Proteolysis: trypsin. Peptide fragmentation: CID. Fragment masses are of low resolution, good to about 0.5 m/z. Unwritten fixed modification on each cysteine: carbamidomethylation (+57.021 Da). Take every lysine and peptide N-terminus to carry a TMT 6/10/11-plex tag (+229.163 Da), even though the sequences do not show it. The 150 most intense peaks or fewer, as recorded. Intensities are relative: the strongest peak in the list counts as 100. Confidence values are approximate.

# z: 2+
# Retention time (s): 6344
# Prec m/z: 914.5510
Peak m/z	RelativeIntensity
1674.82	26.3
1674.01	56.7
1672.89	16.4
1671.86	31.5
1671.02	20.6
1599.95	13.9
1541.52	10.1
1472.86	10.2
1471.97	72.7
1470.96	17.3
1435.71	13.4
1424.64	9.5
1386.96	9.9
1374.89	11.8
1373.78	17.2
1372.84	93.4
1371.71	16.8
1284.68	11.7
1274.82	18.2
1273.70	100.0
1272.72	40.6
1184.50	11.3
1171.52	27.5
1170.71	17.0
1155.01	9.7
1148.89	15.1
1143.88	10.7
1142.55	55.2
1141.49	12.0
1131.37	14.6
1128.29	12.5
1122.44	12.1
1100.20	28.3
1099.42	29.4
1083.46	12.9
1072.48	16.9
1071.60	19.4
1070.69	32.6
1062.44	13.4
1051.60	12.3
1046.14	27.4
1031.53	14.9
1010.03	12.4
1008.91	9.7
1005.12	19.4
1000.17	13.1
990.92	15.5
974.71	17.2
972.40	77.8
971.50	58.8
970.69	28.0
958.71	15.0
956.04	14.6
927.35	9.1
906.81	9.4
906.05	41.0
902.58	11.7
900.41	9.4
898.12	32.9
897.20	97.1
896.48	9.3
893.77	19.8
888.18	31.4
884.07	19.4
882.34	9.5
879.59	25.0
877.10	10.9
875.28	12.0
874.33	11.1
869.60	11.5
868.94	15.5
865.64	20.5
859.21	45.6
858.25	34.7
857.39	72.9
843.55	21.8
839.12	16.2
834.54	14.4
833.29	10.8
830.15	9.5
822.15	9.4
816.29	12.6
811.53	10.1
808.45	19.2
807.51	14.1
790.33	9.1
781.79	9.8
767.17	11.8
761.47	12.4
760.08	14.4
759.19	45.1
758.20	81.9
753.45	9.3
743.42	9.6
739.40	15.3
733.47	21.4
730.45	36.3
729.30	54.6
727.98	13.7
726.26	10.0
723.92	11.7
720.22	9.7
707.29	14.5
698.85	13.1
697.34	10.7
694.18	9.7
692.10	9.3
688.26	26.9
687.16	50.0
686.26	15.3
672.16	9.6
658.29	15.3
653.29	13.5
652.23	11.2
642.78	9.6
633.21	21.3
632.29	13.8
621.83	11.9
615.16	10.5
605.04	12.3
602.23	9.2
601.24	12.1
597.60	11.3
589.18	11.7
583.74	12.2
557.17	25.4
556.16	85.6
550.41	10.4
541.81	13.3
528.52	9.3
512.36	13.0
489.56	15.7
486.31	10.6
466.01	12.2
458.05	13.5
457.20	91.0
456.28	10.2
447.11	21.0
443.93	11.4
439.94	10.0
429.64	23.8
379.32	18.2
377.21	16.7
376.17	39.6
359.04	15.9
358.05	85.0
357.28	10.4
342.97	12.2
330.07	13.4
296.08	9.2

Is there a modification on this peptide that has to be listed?
None to report.

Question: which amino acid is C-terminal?
R = arginine.

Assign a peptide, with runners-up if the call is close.
QVVMAVLEALTGVLR 99%

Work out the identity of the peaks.
457.20 (b2), 556.16 (b3), 358.05 (b1), 758.20 (b5), 857.39 (b6), 971.50 (y9), 729.30 (y7), 687.16 (b4), 759.19 (b5 isotope), 1272.72 (y12), 1070.69 (y10), 1099.42 (b8), 688.26 (b4 isotope), 557.17 (b3 isotope), 1071.60 (y10 isotope), 1371.71 (y13), 359.04 (b1 isotope), 658.29 (y6), 458.05 (b2 isotope), 330.07 (a1), 1141.49 (y11), 486.31 (y9++), 1424.64 (b12-NH3)